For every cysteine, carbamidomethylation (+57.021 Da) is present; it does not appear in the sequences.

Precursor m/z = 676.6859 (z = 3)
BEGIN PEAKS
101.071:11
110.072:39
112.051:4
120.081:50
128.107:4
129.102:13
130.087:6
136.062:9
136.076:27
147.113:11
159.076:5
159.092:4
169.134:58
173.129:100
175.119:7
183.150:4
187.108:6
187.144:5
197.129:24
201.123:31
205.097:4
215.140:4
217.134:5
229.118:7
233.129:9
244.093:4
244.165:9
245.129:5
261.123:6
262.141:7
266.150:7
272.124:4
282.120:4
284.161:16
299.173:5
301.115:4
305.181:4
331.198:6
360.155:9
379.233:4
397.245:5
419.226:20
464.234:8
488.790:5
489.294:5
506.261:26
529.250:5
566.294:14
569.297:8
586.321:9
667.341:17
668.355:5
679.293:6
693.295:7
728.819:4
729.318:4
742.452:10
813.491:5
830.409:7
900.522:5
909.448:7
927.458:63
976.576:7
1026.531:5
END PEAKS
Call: LGDTHASIFDASAGIQLSPK, 75%
Observed mass: 2027.036 Da
Annotated peaks: 101.071 is immonium Q, 110.072 is immonium H, 120.081 is immonium F, 129.102 is y1-H2O, 130.087 is y1-NH3, 147.113 is y1, 244.165 is y2, 331.198 is y3, 529.250 is b10++, 742.452 is y7, 813.491 is y8, 900.522 is y9

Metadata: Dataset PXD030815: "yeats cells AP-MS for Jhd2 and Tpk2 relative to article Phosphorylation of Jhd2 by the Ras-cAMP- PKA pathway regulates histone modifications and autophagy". Derived from Saccharomyces cerevisiae. Sample conditions: material: affinity-purified protein complexes from cell lysate; medium: YPD rich medium; time: grown to OD600 1.0; extract: anti-FLAG or IgG bead affinity purification, on-bead trypsin digest. Protein cleavage by trypsin. Spectra from Q Exactive HF, fragmentation method HCD.